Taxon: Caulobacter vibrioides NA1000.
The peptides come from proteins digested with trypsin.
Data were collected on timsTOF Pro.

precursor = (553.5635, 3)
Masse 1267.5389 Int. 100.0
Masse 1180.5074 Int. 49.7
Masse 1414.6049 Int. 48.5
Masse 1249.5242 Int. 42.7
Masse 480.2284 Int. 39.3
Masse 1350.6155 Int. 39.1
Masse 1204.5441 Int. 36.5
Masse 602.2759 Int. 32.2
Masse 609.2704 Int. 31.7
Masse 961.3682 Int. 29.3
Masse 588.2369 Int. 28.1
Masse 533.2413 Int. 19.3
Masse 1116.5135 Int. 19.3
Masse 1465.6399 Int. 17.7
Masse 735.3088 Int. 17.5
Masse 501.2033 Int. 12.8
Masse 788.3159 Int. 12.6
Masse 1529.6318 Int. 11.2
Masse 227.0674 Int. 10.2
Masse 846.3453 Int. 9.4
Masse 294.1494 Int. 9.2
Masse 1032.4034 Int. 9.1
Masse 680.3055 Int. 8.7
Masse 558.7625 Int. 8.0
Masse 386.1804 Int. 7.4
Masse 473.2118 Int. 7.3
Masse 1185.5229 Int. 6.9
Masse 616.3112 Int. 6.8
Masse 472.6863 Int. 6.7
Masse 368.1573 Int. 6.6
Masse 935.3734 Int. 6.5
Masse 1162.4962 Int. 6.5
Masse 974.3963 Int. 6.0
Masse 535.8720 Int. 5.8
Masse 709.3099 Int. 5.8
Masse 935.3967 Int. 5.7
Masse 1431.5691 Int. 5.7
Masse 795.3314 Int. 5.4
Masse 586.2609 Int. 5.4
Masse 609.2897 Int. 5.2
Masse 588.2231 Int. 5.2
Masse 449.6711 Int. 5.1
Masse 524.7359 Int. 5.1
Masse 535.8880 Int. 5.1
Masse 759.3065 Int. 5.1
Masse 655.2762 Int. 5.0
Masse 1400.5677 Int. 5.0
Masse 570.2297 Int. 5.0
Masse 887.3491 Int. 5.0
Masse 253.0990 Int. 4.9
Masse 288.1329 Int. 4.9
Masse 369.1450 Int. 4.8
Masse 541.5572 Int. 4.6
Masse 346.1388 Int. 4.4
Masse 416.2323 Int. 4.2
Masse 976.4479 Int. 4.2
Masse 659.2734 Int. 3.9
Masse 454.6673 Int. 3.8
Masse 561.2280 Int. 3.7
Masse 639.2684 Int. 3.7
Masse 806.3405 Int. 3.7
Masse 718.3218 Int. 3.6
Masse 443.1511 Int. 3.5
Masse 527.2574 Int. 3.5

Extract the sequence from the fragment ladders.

The precursor at m/z 553.5635 with charge 3+ has a neutral mass of 1657.669 Da.

y series, read from the C-terminus, beginning at water plus a proton (19.018):
y2 294.1494: +275.1316 = maybe F + Q, or K + M(+15.99); order not shown
y3 480.2284: +186.0790 = W
y4 609.2704: +129.0420 = E
y5 680.3055: +71.0351 = A
y6 795.3314: +115.0259 = D
y? 1180.5074: +385.1760 = a gap, left open
y? 1267.5389: +87.0315 = S
y? 1414.6049: +147.0660 = F
y? 1529.6318: +115.0269 = D
From the final y ion to the whole peptide (MH+): 129.04 = E

Partial sequence: EDFS<385.1760>DAEW<275.1316>.

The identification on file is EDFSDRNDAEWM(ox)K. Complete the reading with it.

- DRN: calculated 385.171, observed 385.1760
- M(ox)K: calculated 275.130, observed 275.1316
Total: 1657.668 Da calculated, 1657.669 Da from the precursor.

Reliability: 99%
Fragment assignments: 294.1494 is y2 +M(ox)K, 480.2284 is y3 +W, 609.2704 is y4 +E, 680.3055 is y5 +A, 795.3314 is y6 +D, 533.2413 is y8^2 +RN, 1180.5074 is y9 +D, 1267.5389 is y10 +S, 1414.6049 is y11 +F, 1529.6318 is y12 +D, 416.2323 is y3-64, 616.3112 is y5-64, 524.7359 is y8-17^2, 1116.5135 is y9-64, 1162.4962 is y9-18, 1249.5242 is y10-18, 1350.6155 is y11-64, 1465.6399 is y12-64, 227.0674 is b2-18, 846.3453 is b7-18, 961.3682 is b8-18, 1032.4034 is b9-18, 386.1804 is internal-DRN, 473.2118 is internal-SDRN, 501.2033 is internal-DRND